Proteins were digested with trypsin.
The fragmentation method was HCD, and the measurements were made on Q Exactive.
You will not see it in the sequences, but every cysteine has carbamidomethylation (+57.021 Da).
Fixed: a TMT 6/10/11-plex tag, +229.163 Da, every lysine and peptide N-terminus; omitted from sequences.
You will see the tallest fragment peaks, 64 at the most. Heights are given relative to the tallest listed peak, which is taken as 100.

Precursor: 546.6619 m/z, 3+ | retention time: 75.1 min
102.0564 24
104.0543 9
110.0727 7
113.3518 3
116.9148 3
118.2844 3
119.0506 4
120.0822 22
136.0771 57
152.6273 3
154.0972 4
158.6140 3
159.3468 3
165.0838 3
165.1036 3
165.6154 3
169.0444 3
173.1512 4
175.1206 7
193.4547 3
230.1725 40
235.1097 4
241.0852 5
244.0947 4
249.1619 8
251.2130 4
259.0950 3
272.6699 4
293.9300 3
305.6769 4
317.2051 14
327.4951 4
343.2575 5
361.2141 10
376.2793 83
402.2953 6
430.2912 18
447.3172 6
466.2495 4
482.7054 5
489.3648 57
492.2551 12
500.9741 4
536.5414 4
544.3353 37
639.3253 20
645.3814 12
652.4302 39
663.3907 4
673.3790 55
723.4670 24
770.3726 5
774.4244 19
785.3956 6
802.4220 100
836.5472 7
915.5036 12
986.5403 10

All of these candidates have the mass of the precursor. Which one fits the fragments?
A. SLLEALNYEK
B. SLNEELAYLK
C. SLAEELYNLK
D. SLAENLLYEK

SLNEELAYLK, labeled B. Matches (b and y ions) = 3 for A, 12 for B, 4 for C and 3 for D.

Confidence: 99%
What each peak is: {"376.2793": "y1", "489.3648": "y2", "652.4302": "y3", "723.4670": "y4", "836.5472": "y5", "317.2051": "b1", "430.2912": "b2", "544.3353": "b3", "673.3790": "b4", "802.4220": "b5", "915.5036": "b6", "986.5403": "b7", "785.3956": "b5-NH3", "402.2953": "a2", "645.3814": "a4", "774.4244": "a5", "235.1097": "int. AY", "241.0852": "int. EE-H2O", "244.0947": "int. NE", "259.0950": "int. EE", "102.0564": "E immonium", "136.0771": "Y immonium", "230.1725": "whole tag"}